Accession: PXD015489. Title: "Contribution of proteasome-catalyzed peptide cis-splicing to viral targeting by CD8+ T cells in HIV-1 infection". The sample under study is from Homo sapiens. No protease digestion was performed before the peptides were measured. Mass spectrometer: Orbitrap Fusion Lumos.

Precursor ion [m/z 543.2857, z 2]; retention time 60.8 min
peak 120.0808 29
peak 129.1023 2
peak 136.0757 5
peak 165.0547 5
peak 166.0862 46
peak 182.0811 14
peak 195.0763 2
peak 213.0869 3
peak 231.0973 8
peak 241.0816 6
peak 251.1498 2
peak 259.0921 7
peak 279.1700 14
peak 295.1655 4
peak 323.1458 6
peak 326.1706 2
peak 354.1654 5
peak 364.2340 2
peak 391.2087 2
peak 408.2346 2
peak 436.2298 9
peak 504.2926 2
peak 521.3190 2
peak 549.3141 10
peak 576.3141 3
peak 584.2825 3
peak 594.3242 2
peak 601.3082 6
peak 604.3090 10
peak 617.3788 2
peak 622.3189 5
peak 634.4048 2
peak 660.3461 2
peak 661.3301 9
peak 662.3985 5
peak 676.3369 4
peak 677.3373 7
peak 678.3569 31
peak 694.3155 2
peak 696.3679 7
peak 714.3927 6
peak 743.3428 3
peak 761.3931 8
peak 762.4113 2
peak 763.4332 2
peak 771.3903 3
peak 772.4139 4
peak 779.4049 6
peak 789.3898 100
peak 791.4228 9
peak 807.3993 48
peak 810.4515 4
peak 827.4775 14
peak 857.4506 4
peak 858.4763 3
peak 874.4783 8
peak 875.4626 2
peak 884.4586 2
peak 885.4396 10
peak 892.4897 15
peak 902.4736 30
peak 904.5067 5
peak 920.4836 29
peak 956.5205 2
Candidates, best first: {"EELLHGQLF": "99%"}
Modified residues: none
Elemental formula: C50H76N12O15
Theoretical neutral mass: 1084.5553 Da
Bond coverage: 7 of 8
Protein's organism: Homo sapiens
Measured neutral mass: 1084.557 Da
Fragment assignments:
ion	m/z
Imm-F	120.0808
y_1	166.0862
a_2	231.0973
b_2-H2O	241.0816
int LH	251.1498
b_2	259.0921
y_2	279.1700
int HGQ	323.1458
b_3-H2O	354.1654
int LLH	364.2340
int LHGQ	436.2298
y_5-NH3	584.2825
a_5	594.3242
y_5	601.3082
b_5-H2O	604.3090
b_5	622.3189
b_6-H2O	661.3301
y_6	714.3927
a_7	779.4049
b_7-H2O	789.3898
b_7	807.3993
y_7-NH3	810.4515
y_7	827.4775
a_8	892.4897
b_8-H2O	902.4736
b_8	920.4836
y_8	956.5205